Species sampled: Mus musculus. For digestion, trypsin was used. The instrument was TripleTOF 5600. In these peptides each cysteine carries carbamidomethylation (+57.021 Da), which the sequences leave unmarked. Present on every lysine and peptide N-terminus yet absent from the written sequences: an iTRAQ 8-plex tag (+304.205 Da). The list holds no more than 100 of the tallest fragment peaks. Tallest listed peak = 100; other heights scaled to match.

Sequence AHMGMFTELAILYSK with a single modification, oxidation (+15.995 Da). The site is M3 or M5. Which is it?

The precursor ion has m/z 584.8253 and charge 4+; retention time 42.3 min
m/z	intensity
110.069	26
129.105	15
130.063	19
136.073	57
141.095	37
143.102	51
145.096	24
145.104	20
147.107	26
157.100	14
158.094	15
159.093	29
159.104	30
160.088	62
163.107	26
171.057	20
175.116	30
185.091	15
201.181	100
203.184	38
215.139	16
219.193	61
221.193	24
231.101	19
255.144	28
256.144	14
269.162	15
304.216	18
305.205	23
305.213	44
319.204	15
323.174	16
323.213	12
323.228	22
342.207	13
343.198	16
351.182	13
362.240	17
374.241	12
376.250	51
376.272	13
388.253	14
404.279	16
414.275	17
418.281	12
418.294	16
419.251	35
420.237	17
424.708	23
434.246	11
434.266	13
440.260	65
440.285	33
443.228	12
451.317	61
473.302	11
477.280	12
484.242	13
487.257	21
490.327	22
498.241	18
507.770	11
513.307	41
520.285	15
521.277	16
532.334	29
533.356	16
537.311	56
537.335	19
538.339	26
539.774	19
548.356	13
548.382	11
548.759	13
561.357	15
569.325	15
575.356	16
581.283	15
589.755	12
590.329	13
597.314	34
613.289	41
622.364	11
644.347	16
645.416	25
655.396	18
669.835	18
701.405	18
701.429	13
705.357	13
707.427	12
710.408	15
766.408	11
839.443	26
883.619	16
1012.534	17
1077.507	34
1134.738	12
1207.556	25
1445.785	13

The site is M5, and the peptide is written AHMGM(ox)FTELAILYSK. ion(s): b4++ at 351.182 and b3+ at 644.347 | fits: M5 | does not fit: M3.

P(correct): 85%
Matched peaks: 451.32: y1+, 701.41: y3+, 376.25: b1+, 513.31: b2+, 644.35: b3+, 351.18: b4++, 424.71: b5++, 498.24: b6++, 548.76: b7++, 613.29: b8++, 669.84: b9++, 705.36: b10++, 342.21: y3-H2O++, 1207.56: b8-H2O+, 110.07: immonium H, 136.07: immonium Y, 305.21: intact tag